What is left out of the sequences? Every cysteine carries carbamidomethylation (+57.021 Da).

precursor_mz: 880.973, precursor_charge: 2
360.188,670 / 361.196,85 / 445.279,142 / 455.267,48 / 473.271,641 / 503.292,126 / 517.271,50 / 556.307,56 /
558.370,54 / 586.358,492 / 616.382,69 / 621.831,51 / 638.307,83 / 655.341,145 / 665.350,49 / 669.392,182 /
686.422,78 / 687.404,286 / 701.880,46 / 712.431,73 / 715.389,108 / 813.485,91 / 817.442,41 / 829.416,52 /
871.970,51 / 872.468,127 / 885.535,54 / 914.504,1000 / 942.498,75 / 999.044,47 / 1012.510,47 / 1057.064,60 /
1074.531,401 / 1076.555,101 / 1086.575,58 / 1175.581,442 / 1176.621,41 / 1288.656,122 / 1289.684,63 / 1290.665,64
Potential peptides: {"[+26.0157]-LGYILTCPSNLGTGLR": "90%"}
Monoisotopic mass: 1759.9291 Da | Explained intensity: 76% | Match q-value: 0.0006 | Precursor neutral mass: 1759.931 Da | Order not shown by the fragments: L1-Y3, S9-N10, G12-R16
Assigned peaks:
360.188: b(3)+
445.279: a(4)+
455.267: b(4)-H2O+
473.271: b(4)+
503.292: y(5)+
586.358: b(5)+
616.382: y(6)+
669.392: b(6)-H2O+
687.404: b(6)+
817.442: y(8)+
829.416: b(7)-H2O+
871.970: precursor-H2O++
872.468: precursor-NH3++
914.504: y(9)+
1074.531: y(10)+
1175.581: y(11)+
1288.656: y(12)+

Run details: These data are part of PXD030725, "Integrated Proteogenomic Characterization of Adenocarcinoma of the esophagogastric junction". Species of origin: Homo sapiens. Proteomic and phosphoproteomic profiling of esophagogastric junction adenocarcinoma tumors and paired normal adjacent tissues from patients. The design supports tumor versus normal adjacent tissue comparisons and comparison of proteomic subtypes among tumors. Sample details: material: esophagogastric junction tissue. Digestion of the proteins employed trypsin. Data were collected on autoflex.